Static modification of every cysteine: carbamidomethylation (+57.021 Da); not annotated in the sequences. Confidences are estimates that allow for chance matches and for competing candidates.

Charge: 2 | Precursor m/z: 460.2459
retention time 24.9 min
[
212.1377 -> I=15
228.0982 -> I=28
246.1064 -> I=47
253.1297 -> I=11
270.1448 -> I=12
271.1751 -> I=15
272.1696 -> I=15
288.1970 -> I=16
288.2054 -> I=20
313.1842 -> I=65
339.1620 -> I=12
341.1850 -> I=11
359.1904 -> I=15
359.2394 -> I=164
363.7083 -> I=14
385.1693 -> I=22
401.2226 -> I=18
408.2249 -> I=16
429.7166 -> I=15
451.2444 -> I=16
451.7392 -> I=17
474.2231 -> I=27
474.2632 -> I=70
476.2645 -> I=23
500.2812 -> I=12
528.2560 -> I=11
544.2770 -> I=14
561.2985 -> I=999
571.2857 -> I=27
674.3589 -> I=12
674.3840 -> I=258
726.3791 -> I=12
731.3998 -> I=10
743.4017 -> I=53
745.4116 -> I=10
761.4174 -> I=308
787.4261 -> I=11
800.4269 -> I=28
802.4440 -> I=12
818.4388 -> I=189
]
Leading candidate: TGSISDALR - 0.99
Elemental formula: C37H66N12O15
Monoisotopic mass: 918.4771 Da
Intensity explained: 85%
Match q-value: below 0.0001
Protein: TonB-dependent receptor (CCNA_00858, A0A0H3C6P3)
Observed mass: 918.477 Da
Order not shown by the fragments: L8-R9
Ion assignments:
y5 561.2985
y7 761.4174
y6 674.3840
y8 818.4388
y3 359.2394
y4 474.2632
y7-H2O 743.4017
b3 246.1064
b3-H2O 228.0982
y8-H2O 800.4269
y2 288.2054
p-NH3++ 451.7392
p-H2O++ 451.2444
y2-NH3 271.1751
b4 359.1904
y5-NH3 544.2770
b4-H2O 341.1850

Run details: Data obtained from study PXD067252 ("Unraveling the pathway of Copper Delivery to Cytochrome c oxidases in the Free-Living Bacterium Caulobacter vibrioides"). Taxon: Caulobacter vibrioides NA1000. Sample details: strain: NA1000; material: whole cells. The proteins had been digested by trypsin. The mass spectrometer was timsTOF Pro.